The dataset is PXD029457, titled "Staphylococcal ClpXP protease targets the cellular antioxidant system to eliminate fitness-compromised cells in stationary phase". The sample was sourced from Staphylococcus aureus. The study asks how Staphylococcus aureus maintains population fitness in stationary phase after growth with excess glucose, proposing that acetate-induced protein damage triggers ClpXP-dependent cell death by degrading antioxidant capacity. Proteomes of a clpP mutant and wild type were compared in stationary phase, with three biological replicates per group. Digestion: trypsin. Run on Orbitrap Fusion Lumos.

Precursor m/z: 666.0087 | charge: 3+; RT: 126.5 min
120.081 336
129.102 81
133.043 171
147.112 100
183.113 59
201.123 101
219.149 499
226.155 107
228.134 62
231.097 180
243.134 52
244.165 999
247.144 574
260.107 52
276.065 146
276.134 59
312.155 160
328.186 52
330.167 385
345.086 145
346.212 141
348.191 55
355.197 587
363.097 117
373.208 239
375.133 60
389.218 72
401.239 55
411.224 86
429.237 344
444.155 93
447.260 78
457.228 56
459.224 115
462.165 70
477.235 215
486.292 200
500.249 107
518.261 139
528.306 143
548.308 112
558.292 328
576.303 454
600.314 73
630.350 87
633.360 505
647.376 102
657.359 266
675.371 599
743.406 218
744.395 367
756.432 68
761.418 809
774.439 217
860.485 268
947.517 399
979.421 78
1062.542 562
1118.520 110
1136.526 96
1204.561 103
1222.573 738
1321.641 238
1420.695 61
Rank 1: VFVTEVVC[Carbamidomethyl]DSVQFLEPK
Conf.: 0.99
Modified residues: carbamidomethylation on C8; Molecular formula: C91H142N20O28S; Backbone bonds with an ion: 15 of 16; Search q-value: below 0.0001; Observed mass: 1995.004 Da; Order not shown by the fragments: V1-F2
Annotated peaks:
imm(F) 120.08
y1-H2O 129.10
imm(C(cam)) 133.04
y1 147.11
VT-H2O internal 183.11
VT internal 201.12
a2 219.15
y2-H2O 226.16
VQ internal 228.13
TE internal 231.10
LE internal 243.13
y2 244.17
b2 247.14
VC[Carbamidomethyl] internal 260.11
C[Carbamidomethyl]D internal 276.07
QF internal 276.13
VTE-H2O internal 312.16
EVV internal 328.19
VTE internal 330.17
C[Carbamidomethyl]DS-H2O internal 345.09
b3 346.21
FVT internal 348.19
y3-H2O 355.20
C[Carbamidomethyl]DS internal 363.10
y3 373.21
VC[Carbamidomethyl]D internal 375.13
QFL internal 389.22
VTEV internal 429.24
b4 447.26
VC[Carbamidomethyl]DS internal 462.17
FVTE internal 477.24
y4 486.29
QFLE internal 518.26
a5 548.31
b5-H2O 558.29
b5 576.30
y5 633.36
a6 647.38
b6-H2O 657.36
b6 675.37
y6-H2O 743.41
y6-NH3 744.40
b7-H2O 756.43
y6 761.42
b7 774.44
y7 860.49
y8 947.52
y9 1062.54
b10-H2O 1118.52
b10 1136.53
y10-H2O 1204.56
y10 1222.57
y11 1321.64